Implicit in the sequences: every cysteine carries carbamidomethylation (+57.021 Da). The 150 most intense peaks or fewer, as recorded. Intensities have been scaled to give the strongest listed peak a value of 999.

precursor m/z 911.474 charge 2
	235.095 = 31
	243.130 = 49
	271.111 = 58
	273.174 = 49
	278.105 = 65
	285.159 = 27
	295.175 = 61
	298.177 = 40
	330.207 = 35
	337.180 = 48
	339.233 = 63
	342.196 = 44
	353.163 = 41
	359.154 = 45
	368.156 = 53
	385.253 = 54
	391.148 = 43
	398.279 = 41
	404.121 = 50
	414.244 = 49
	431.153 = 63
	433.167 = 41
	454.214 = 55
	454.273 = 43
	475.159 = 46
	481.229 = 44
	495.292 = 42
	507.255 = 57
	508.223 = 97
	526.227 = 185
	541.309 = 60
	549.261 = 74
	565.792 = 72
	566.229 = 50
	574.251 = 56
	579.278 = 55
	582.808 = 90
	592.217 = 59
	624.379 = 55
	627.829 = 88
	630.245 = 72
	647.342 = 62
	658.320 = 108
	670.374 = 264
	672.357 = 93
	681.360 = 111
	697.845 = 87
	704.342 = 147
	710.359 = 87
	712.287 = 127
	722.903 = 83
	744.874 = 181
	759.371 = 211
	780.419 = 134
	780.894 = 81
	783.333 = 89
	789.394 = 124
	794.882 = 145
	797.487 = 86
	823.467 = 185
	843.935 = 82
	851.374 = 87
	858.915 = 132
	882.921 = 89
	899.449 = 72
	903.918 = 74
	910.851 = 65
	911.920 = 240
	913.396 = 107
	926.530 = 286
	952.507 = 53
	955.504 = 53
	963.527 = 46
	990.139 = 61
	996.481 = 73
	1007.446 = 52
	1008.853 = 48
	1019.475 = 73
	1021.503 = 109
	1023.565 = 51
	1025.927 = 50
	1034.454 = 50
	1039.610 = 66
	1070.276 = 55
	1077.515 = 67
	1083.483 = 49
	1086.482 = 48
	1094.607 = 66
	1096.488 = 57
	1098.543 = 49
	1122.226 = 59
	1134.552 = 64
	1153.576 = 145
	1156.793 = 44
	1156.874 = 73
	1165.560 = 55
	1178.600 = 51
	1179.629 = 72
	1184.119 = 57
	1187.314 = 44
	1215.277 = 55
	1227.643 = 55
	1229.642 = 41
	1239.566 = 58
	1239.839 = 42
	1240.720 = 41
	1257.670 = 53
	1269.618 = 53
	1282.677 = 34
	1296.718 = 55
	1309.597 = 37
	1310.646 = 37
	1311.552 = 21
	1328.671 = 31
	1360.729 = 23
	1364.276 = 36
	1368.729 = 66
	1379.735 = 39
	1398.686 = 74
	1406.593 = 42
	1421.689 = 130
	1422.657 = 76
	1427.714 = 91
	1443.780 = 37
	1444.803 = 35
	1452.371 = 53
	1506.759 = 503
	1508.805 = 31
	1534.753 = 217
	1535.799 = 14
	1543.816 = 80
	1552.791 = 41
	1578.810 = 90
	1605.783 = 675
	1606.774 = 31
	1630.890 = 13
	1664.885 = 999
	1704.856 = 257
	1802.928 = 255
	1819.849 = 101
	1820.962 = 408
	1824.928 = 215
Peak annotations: 1605.783 = b15, 1506.759 = a14, 926.530 = y9, 670.374 = y7, 1704.856 = b16, 1534.753 = b14, 759.371 = b14-NH3²⁺, 526.227 = b4, 794.882 = b15-NH3²⁺, 780.419 = y8-H2O, 1421.689 = b13, 712.287 = b6, 508.223 = b4-H2O, 783.333 = b7, 843.935 = b16-H2O²⁺, 1039.610 = y10, 1134.552 = b10-H2O, 1296.718 = y13, 566.229 = b5-NH3, 1443.780 = y14, 1606.774 = b15 isotope
Suggested sequence: YNTFGEALKQPDGIAVV
Certainty: 0.99
Elemental formula: C83H128N20O26; Theoretical neutral mass: 1820.9309 Da; Explained intensity: 28%; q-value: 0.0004; Protein match: Carbonic anhydrase 3 (Ca3, P16015); Protein positions: 127-143; Protein's organism: Mus musculus; Measured neutral mass: 1820.933 Da; Specificity: one end was not made by the enzyme; Order not fixed by the main ion series: Y1-T3, G5-E6, K9-Q10, P11-G13

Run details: Sample from Mus musculus. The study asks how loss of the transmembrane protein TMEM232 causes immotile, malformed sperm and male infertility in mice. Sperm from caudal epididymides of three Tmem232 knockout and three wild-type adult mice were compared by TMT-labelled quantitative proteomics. Recorded for this sample: material: sperm from caudal epididymis; time: 8 weeks old; multiplexed genotypes: Tmem232 knockout and wild type. Digest: trypsin. The mass spectrometer used for acquisition was timsTOF Pro. Note that fragments of known charge are reported as if singly charged.